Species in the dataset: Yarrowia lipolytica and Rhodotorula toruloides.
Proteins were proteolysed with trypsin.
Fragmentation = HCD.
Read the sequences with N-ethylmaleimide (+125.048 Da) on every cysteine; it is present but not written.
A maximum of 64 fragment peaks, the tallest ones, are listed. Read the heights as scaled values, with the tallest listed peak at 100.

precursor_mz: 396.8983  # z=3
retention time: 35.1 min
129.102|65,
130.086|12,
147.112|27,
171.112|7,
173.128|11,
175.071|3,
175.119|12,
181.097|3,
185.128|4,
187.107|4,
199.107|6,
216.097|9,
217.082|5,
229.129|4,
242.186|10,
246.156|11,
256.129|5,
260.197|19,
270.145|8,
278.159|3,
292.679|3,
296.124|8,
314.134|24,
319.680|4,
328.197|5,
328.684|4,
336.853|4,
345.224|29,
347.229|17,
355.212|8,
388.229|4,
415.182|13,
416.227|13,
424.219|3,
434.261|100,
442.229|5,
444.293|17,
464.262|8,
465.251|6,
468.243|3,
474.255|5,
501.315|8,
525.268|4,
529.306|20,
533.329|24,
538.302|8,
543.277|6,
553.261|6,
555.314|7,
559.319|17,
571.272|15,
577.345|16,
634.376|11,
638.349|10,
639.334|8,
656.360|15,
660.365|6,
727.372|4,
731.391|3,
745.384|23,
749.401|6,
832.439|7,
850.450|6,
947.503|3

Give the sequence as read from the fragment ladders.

Given a precursor m/z of 396.8983 and a charge of 3+, the neutral mass equals 1187.673 Da.

y series, read from the C-terminus, starting from water plus a proton (19.018):
y1 147.112: +128.094 = K
y2 260.197: +113.085 = L/I
y3 347.229: +87.032 = S
y4 434.261: +87.032 = S
y5 533.329: +99.068 = V
y6 634.376: +101.047 = T
y7 749.401: +115.025 = D
y8 850.450: +101.049 = T
y9 947.503: +97.053 = P
Intact peptide (MH+) less the final y ion: 241.18 = a gap (could be K + L/I, in either order)

Here is the b series, read from the N-terminus and starting from a proton (1.007):
b2 242.186: +241.179 = a gap (could be K + L/I, in either order)
b 555.314: +313.128 = a gap of unknown composition
b 656.360: +101.046 = T

So far the sequence reads [241.179]PTDTVSSLK, with masses in place of the unread parts. L is written for L/I.

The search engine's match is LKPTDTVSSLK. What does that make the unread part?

LK weighs 241.179, for the gap of 241.179.
The peptide's calculated mass is 1187.676 Da.

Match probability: 99%
Interpreted peaks:
129.10	y1-H2O+
130.09	y1-NH3+
147.11	y1+
171.11	PT-CO internal
175.07	SS internal
181.10	PT-H2O internal
187.11	VS internal
199.11	PT internal
217.08	TD internal
242.19	b2+
260.20	y2+
278.16	b5++
296.12	PTD-H2O internal
314.13	PTD internal
319.68	b6-H2O++
328.68	b6++
347.23	y3+
415.18	PTDT internal
434.26	y4+
442.23	KPTD internal
465.25	b9++
474.26	y9++
533.33	y5+
538.30	y10++
555.31	b5+
634.38	y6+
638.35	b6-H2O+
639.33	b6-NH3+
656.36	b6+
731.39	y7-H2O+
749.40	y7+
832.44	y8-H2O+
850.45	y8+
947.50	y9+